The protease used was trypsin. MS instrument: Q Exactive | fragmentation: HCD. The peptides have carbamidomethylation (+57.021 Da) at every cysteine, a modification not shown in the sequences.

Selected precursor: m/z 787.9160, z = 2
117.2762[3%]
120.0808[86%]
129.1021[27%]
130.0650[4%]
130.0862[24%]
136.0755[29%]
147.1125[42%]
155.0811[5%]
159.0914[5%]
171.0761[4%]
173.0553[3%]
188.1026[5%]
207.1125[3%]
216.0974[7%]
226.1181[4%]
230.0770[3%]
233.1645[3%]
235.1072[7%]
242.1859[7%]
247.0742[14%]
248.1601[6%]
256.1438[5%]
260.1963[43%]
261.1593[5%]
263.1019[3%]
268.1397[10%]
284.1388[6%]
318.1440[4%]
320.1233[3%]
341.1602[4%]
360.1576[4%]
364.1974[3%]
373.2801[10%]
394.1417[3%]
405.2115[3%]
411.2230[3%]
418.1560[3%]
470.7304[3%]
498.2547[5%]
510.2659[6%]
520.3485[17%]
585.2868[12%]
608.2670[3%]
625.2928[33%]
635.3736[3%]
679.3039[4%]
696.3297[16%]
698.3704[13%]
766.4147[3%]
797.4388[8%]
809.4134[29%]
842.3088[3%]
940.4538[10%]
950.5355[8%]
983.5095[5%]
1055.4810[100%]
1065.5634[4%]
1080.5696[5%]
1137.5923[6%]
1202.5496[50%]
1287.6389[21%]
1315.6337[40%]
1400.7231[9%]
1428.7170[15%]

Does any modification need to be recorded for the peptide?
Yes, the peptide has cyclisation to pyroglutamate on the N-terminus.

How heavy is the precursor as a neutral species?
1573.817 Da, calculated as (m/z − 1.00728) × 2.

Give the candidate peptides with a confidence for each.
* (pyro)-QRIEDALMDFLLK, probability 99%

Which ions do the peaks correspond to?
120.0808 is F immonium, 129.1021 is y1-18, 130.0862 is y1-17, 147.1125 is y1, 233.1645 is internal FL-28, 235.1072 is internal DF-28, 242.1859 is y2-18, 247.0742 is internal MD, 260.1963 is y2, 261.1593 is internal FL, 263.1019 is internal DF, 268.1397 is b2, 360.1576 is internal LMD, 364.1974 is b3-17, 373.2801 is y3, 394.1417 is internal MDF, 405.2115 is b7^2+, 470.7304 is b8^2+, 510.2659 is b4, 520.3485 is y4, 608.2670 is b5-17, 625.2928 is b5, 635.3736 is y5, 679.3039 is b6-17, 696.3297 is b6, 766.4147 is y6, 809.4134 is b7, 940.4538 is b8, 950.5355 is y8, 1055.4810 is b9, 1065.5634 is y9, 1202.5496 is b10, 1287.6389 is a11, 1315.6337 is b11, 1400.7231 is a12, 1428.7170 is b12

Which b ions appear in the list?
b2, b4, b5, b6, b7, b8, b9, b10, b11 and b12.